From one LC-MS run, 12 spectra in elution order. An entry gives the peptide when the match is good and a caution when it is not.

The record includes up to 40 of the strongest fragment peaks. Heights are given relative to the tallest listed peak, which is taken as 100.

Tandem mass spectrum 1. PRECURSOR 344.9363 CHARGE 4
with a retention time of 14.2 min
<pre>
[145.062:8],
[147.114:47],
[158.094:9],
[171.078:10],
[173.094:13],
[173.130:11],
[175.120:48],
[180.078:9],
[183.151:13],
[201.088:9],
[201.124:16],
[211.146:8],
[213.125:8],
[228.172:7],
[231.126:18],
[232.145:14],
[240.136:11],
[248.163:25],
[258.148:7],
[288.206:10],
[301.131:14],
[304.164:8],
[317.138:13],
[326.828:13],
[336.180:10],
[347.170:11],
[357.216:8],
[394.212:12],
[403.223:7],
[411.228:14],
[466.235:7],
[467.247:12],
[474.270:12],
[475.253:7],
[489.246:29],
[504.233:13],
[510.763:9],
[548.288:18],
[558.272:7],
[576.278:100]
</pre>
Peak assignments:
y1+ 147.11
b2-NH3+ 211.15
b2+ 228.17
y2+ 248.16
b3+ 357.22
y6-H2O++ 394.21
y3+ 411.23
y8++ 467.25
y9++ 510.76
y4+ 548.29
internal EKHY 558.27
Best match: KVESGAEKHYTK
ID confidence: 99%
Runners-up: none in contention
Formula: C60H97N17O20; Cleavages seen: 7 of 11

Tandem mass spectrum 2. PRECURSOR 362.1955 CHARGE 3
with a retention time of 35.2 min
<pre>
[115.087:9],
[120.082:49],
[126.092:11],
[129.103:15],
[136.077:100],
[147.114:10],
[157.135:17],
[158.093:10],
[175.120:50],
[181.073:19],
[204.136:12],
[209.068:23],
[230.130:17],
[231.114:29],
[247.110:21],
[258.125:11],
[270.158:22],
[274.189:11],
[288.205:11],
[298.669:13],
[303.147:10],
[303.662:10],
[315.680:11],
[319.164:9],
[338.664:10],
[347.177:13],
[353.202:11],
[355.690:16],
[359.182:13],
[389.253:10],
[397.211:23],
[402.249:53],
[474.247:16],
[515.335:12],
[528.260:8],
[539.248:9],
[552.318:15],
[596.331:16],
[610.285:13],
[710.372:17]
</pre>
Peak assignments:
imm(F) 120.08
y1-NH3+ 158.09
y1+ 175.12
b2-H2O+ 258.13
y4++ 270.16
y2+ 288.21
y5++ 298.67
y6-NH3++ 347.18
y6++ 355.69
y3+ 402.25
b5-H2O+ 528.26
y5+ 596.33
y6+ 710.37
Best match: QFVNGHNLR
ID confidence: 99%
Runners-up: none in contention
Formula: C47H73N17O13; Cleavages seen: 6 of 8

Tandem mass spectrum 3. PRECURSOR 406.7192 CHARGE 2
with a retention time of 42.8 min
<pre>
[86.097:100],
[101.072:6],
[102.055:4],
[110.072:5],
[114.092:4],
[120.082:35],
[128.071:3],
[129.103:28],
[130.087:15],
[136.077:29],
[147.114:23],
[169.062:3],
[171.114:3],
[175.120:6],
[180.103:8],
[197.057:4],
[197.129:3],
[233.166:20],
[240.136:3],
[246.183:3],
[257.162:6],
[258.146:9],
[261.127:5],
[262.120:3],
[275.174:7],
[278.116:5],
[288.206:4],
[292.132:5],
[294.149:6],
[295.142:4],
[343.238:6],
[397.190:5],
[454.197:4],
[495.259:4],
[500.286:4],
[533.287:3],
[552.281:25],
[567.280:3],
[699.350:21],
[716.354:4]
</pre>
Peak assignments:
imm(L/I) 86.10
imm(Q) 101.07
imm(F) 120.08
y1-H2O+ 129.10
y1-NH3+ 130.09
imm(Y) 136.08
y1+ 147.11
a2+ 233.17
y2-H2O+ 257.16
y2-NH3+ 258.15
internal FGG 262.12
y2+ 275.17
internal GGY 278.12
internal YQ 292.13
y4+ 495.26
y5+ 552.28
y6+ 699.35
Best match: IFGGYQK
ID confidence: 99%
Runners-up: none in contention
Formula: C39H57N9O10; Cleavages seen: 5 of 6

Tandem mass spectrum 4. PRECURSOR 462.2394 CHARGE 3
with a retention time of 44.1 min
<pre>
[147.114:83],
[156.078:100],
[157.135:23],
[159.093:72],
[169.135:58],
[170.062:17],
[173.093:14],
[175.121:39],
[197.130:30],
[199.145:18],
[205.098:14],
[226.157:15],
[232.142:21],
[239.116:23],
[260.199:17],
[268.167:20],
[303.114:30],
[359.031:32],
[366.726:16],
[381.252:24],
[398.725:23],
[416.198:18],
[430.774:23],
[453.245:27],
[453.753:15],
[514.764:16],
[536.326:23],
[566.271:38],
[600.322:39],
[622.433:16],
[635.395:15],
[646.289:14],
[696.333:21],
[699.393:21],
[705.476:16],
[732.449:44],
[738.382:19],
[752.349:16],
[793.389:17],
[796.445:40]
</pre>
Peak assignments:
imm(W) 159.09
y1+ 175.12
y9++ 514.76
Best match: GIWSTDADKHVR
ID confidence: 60%
Runners-up: none in contention

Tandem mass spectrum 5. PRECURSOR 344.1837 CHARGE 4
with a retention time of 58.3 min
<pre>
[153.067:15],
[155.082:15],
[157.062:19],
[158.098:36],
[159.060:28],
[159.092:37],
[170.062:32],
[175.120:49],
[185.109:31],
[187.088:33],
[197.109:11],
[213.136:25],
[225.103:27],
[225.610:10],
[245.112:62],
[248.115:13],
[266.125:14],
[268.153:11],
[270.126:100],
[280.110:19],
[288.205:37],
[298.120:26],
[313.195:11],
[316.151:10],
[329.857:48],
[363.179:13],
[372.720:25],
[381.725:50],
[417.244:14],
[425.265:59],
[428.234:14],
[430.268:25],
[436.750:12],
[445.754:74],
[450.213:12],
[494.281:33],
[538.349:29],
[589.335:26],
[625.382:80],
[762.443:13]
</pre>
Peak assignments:
internal PG 155.08
imm(W) 159.09
y1+ 175.12
y3++ 213.14
internal GAH 266.13
y2+ 288.21
b2-H2O+ 298.12
y5++ 313.20
y9+++ 329.86
internal PGAH 363.18
y6-H2O++ 372.72
y6++ 381.73
y7++ 417.24
y3+ 425.27
y8-H2O++ 436.75
y8++ 445.75
internal PGAHS 450.21
y9++ 494.28
y4+ 538.35
y5+ 625.38
y6+ 762.44
Best match: EWAPGAHSLHLR
ID confidence: 99%
Runners-up: none in contention
Formula: C62H92N20O16; Cleavages seen: 9 of 11

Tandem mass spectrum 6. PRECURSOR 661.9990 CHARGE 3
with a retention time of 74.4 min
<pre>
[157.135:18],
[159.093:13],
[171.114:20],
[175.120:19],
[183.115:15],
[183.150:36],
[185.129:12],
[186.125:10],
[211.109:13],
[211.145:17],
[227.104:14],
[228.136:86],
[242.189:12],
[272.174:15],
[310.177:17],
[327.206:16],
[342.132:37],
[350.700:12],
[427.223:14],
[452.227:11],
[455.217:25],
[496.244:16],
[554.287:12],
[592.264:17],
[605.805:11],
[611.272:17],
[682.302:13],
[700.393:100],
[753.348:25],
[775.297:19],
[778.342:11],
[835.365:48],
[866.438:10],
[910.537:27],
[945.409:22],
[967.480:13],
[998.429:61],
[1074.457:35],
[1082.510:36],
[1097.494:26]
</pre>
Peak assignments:
b2+ 171.11
internal DEP 342.13
y6++ 350.70
b5+ 452.23
internal DEPL 455.22
internal PEDIV 554.29
y6+ 700.39
y8+ 910.54
b9+ 945.41
b10+ 1074.46
Best match: AVSGHYNTDEPLPEDIVK
ID confidence: 90%
Runners-up: none in contention
Formula: C87H134N22O31; Cleavages seen: 5 of 17
Further peaks fit a co-eluting peptide: LNVYGWDQSDK/2 at m/z 662.82, with b2+ 228.14, b3+ 327.21, y5+ 592.26, y6+ 778.34, y7+ 835.37, y8+ 998.43, y9+ 1097.49

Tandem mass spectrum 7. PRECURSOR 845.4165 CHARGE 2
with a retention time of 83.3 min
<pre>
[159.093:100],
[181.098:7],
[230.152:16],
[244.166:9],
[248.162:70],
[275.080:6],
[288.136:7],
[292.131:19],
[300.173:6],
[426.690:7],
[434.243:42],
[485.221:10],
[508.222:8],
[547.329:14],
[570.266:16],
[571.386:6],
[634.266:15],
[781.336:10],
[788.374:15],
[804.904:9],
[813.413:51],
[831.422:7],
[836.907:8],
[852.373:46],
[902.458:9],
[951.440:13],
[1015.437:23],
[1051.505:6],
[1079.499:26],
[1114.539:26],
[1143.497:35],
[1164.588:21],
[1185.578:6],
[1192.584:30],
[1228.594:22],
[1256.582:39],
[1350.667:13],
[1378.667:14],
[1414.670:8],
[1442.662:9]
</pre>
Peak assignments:
imm(W) 159.09
y2-H2O+ 230.15
y2+ 248.16
internal WT 288.14
internal YQ 292.13
internal LW 300.17
b7++ 426.69
y3+ 434.24
b8++ 508.22
y4+ 547.33
b5-CH4SO+ 570.27
b5+ 634.27
b6+ 781.34
b7-CH4SO+ 788.37
precursor-CH4SO++ 813.41
precursor-NH3++ 836.91
b7+ 852.37
b8-CH4SO+ 951.44
b8+ 1015.44
b9-CH4SO+ 1079.50
b9+ 1143.50
b10-CH4SO+ 1192.58
a10+ 1228.59
b10+ 1256.58
b11-CH4SO+ 1378.67
a11+ 1414.67
b11+ 1442.66
Best match: RNTM[+15.9949]DFAYQLWTK
ID confidence: 90%
Runners-up: none in contention
Formula: C76H112N20O22S; Cleavages seen: 7 of 12

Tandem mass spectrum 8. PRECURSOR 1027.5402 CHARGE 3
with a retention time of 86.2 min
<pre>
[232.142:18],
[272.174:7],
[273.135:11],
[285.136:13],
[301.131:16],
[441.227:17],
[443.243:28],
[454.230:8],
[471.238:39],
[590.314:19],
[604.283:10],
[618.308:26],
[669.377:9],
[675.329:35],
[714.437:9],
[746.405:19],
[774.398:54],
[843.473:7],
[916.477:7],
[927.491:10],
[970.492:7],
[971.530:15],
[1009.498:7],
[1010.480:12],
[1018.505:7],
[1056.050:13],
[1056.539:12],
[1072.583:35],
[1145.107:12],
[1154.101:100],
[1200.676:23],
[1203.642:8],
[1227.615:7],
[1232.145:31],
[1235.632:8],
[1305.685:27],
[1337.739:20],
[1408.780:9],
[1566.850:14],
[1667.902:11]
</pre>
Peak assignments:
y2+ 232.14
internal YH-CO 273.14
internal HF 285.14
internal YH 301.13
internal HFGV 441.23
a4+ 443.24
internal PVGAE 454.23
b4+ 471.24
a5+ 590.31
b5+ 618.31
y11++ 669.38
b6+ 675.33
y6+ 714.44
y13-H2O++ 746.41
b7+ 774.40
y7+ 843.47
y25+++ 916.48
y16++ 927.49
y8+ 971.53
y19++ 1056.05
y9+ 1072.58
y21-H2O++ 1145.11
y21++ 1154.10
y10+ 1200.68
y22++ 1203.64
b12+ 1227.62
y23++ 1232.15
y24++ 1305.69
y11+ 1337.74
y12+ 1408.78
y14+ 1566.85
y15+ 1667.90
Best match: VAYHFGVPVGAEWTGTAHKTQEQQLIGR
ID confidence: 90%
Runners-up: none in contention
Formula: C139H210N40O40; Cleavages seen: 17 of 27

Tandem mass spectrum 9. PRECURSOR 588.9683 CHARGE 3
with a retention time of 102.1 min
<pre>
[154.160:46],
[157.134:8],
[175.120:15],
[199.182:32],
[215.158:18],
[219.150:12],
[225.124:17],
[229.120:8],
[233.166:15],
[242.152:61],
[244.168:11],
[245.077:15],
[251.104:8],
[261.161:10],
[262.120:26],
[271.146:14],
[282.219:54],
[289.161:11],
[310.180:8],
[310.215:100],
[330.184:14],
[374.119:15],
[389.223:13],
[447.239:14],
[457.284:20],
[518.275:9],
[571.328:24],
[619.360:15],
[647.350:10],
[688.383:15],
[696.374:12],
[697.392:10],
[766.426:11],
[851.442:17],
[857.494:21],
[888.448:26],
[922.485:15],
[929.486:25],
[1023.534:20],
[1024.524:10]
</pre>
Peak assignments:
y2+ 310.18
y3+ 447.24
y4+ 518.28
y6+ 688.38
y7+ 851.44
y8+ 922.49
y9+ 1023.53
Best match: AALDEELTAYVAAHYK
ID confidence: 90%
Runners-up: none in contention
Formula: C80H121N19O26; Cleavages seen: 7 of 15

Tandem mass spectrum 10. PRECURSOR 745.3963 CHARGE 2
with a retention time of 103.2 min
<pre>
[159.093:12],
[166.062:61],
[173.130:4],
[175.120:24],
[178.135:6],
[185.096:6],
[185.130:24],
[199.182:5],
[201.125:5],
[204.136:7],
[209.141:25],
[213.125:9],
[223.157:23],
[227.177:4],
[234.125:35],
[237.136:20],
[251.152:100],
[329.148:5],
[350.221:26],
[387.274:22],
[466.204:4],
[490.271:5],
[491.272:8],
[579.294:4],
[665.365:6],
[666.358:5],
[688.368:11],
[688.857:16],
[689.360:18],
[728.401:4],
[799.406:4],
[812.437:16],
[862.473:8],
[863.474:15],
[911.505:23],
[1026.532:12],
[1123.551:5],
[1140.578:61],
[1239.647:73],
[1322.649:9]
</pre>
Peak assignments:
y1+ 175.12
internal HV-CO 209.14
a2+ 223.16
internal HV 237.14
b2+ 251.15
internal VND 329.15
b3+ 350.22
y3+ 387.27
b5+ 579.29
y5+ 665.37
y11++ 688.86
y11++ M+1 689.36
y6+ 812.44
y7+ 911.51
y8+ 1026.53
y9-NH3+ 1123.55
y9+ 1140.58
y10+ 1239.65
Best match: IHVNDVFYDLVR
ID confidence: 99%
Runners-up: none in contention
Formula: C69H104N18O19; Cleavages seen: 9 of 11

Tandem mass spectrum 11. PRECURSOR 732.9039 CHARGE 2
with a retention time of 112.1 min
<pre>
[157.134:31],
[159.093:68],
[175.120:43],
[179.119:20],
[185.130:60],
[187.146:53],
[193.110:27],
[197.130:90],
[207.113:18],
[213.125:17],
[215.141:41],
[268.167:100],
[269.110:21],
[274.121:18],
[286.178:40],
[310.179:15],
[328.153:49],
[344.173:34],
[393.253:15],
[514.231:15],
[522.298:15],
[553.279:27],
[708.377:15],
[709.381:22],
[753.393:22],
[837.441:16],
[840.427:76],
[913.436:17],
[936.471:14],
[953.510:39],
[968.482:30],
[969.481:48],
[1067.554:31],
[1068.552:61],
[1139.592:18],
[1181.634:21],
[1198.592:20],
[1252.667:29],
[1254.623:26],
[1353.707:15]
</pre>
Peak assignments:
imm(W) 159.09
a2+ 187.15
b2-H2O+ 197.13
b2+ 215.14
b3-H2O+ 268.17
b3+ 286.18
y3+ 393.25
y4+ 522.30
y5+ 708.38
Best match: ITAIVMQWEFVK
ID confidence: 90%
Runners-up: none in contention
Formula: C70H109N15O17S; Cleavages seen: 5 of 11

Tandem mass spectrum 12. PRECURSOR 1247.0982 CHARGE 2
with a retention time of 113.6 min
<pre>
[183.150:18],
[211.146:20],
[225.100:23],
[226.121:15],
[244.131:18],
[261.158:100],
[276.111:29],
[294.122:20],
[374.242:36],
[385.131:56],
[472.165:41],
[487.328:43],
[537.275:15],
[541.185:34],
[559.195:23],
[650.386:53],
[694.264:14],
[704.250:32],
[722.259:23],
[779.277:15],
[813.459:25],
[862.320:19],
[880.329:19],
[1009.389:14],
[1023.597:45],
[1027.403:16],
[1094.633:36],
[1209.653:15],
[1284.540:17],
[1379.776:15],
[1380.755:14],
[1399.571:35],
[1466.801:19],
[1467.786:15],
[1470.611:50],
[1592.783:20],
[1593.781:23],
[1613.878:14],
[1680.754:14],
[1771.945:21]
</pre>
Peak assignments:
internal PL-CO 183.15
internal PL 211.15
internal HS 225.10
y2-NH3+ 244.13
y2+ 261.16
y3+ 374.24
b3+ 385.13
b4+ 472.17
y4+ 487.33
internal PLYY 537.28
b5-H2O+ 541.19
b5+ 559.20
y5+ 650.39
a6+ 694.26
b6-H2O+ 704.25
b6+ 722.26
b7+ 779.28
y6+ 813.46
b8-H2O+ 862.32
b8+ 880.33
b9-H2O+ 1009.39
y8+ 1023.60
b9+ 1027.40
y9+ 1094.63
y10+ 1209.65
b12+ 1284.54
y12+ 1379.78
b13+ 1399.57
y13+ 1466.80
b14+ 1470.61
y14+ 1613.88
b16+ 1680.75
y16+ 1771.95
Best match: SC[+57.0215]HSSYGTFSGLDAPLYYLINK
ID confidence: 99%
Runners-up: none in contention
Formula: C113H165N27O35S; Cleavages seen: 16 of 21

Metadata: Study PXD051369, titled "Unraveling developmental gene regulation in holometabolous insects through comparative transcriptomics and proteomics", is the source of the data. Organism: Bombyx mori. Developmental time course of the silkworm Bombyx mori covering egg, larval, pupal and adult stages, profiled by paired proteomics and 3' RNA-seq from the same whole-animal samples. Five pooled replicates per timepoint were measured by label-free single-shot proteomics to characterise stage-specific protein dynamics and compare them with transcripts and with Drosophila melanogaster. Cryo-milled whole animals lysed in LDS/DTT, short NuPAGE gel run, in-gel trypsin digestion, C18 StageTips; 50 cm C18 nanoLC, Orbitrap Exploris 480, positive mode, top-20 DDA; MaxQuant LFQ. Sample details: material: whole animal; time: egg, freshly laid (white); stage: egg. Protein cleavage by trypsin. Instrument and fragmentation method: Orbitrap Exploris 480, HCD.